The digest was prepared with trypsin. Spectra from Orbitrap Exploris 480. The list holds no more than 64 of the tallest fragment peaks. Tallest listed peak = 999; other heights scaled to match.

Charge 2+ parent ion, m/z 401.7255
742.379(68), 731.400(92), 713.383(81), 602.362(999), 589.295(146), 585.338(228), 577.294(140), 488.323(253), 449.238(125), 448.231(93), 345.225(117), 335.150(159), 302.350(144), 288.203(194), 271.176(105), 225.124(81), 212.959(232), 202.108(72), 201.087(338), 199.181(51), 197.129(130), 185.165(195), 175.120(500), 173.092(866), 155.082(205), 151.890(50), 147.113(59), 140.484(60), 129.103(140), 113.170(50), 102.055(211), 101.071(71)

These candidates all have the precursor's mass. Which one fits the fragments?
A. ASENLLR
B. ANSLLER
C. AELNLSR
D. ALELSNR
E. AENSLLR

E

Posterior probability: 0.98
Assigned peaks: 602.362 is y5, 173.092 is a2, 175.120 is y1, 201.087 is b2, 488.323 is y4, 585.338 is y5-NH3, 102.055 is imm(E), 288.203 is y2, 271.176 is y2-NH3, 731.400 is y6, 713.383 is y6-H2O